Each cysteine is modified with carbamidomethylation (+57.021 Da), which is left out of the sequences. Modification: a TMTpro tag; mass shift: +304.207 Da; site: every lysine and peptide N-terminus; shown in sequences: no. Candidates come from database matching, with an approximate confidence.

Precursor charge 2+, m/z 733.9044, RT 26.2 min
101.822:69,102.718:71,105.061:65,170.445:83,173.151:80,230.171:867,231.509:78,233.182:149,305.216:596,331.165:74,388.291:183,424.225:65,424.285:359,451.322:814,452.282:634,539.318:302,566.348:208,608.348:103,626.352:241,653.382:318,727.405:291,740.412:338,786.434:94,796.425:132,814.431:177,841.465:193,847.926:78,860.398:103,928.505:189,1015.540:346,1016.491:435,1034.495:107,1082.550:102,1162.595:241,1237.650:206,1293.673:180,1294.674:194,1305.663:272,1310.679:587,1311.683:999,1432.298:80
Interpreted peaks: 451.322 y1 +K | 566.348 y2 +D | 653.382 y3 +S | 740.412 y4 +S | 841.465 y5 +T | 928.505 y6 +S | 1015.540 y7 +S | 452.282 b1 +F | 539.318 b2 +S | 626.352 b3 +S | 727.405 b4 +T | 814.431 b5 +S | 1016.491 b7 +SD | 608.348 b3-H2O | 796.425 b5-H2O | 424.285 a1 | 786.434 a5 | 305.216 tag ion
Proposed sequence: FSSTSSDK
Confidence in the match: firm, 99%
Formula: C51[13C]14H105N11[15N]4O22 | Explained intensity: 54% | Cleavages seen: 7 of 7 | Neutral mass: 1465.794 Da | Residues the ladder does not order: none

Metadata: Sample species: Mus musculus. The sample: material: medial prefrontal cortex. The protease here was trypsin. Mass spectrometer: Orbitrap Fusion Lumos.